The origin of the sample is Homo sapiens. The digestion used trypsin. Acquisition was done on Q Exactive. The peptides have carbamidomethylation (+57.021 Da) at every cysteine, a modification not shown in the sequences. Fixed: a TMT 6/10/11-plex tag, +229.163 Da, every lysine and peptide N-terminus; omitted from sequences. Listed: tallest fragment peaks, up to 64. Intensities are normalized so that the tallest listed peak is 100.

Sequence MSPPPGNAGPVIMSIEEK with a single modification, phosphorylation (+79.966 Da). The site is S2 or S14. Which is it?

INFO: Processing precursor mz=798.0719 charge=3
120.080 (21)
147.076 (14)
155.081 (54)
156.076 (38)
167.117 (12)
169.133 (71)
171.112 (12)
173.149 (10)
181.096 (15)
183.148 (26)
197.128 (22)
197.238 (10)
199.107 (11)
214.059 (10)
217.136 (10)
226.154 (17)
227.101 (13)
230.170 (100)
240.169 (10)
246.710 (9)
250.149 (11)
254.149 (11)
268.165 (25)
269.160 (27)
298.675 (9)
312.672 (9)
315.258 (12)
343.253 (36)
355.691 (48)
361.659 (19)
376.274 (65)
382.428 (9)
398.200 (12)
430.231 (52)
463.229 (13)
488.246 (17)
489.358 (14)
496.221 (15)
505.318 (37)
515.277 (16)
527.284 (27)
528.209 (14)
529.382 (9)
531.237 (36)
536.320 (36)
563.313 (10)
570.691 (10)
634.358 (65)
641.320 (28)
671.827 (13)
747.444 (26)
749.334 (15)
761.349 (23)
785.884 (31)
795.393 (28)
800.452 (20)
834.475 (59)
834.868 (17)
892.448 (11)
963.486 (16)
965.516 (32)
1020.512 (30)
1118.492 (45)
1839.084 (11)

The residue carrying it is S2: MS(ph)PPPGNAGPVIMSIEEK. S2 accounts for y5 at 834.475, y6 at 965.516 and b9 at 1118.492, which S14 cannot do.

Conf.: very high
Peak annotations: [(230.170, "intact tag"), (376.274, "y1"), (634.358, "y3"), (834.475, "y5"), (430.231, "b2-H3PO4"), (1118.492, "b9"), (505.318, "y2"), (965.516, "y6"), (1020.512, "b9-H3PO4"), (527.284, "b3-H3PO4"), (747.444, "y4"), (963.486, "b8-H3PO4"), (528.209, "b2"), (463.229, "internal PPPGN"), (254.149, "internal GPV"), (892.448, "b7-H3PO4")]